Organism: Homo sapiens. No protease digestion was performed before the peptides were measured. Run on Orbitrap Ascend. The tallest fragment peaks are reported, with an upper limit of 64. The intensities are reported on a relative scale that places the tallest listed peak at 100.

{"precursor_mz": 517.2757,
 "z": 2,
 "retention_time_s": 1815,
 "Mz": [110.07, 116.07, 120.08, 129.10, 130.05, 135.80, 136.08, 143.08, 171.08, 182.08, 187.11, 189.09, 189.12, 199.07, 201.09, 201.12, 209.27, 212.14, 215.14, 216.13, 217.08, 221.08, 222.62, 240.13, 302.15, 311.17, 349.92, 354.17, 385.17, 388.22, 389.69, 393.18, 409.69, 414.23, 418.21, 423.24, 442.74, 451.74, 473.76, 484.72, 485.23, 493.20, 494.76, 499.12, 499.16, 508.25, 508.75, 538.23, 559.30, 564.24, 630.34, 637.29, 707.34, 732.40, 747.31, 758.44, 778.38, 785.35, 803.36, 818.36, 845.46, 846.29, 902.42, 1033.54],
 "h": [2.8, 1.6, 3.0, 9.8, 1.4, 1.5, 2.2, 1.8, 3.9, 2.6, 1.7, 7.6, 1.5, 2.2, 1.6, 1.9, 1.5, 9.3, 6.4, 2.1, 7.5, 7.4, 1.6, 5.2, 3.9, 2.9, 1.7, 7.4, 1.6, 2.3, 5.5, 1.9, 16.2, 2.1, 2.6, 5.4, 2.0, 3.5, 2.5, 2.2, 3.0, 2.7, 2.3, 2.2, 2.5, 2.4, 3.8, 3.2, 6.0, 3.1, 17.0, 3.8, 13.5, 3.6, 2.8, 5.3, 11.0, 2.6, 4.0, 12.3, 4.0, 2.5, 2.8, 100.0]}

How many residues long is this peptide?
Residue count: 9.

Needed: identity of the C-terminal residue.
Tryptophan, symbol W.

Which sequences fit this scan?
STSKATRPW (confidence 99%)

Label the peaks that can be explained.
- b2-18, 171.08
- b2, 189.09
- y2, 302.15
- y7-18^2+, 414.23
- y7^2+, 423.24
- y8^2+, 473.76
- y4, 559.30
- y5, 630.34
- b7, 732.40
- y6, 758.44
- y7, 845.46

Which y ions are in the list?
y2, y4, y5, y6, y7 and y8.

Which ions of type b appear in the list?
b2 and b7.

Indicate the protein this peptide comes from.
Gem-associated protein 8 (GEMIN8, Q9NWZ8), residues 7 to 15.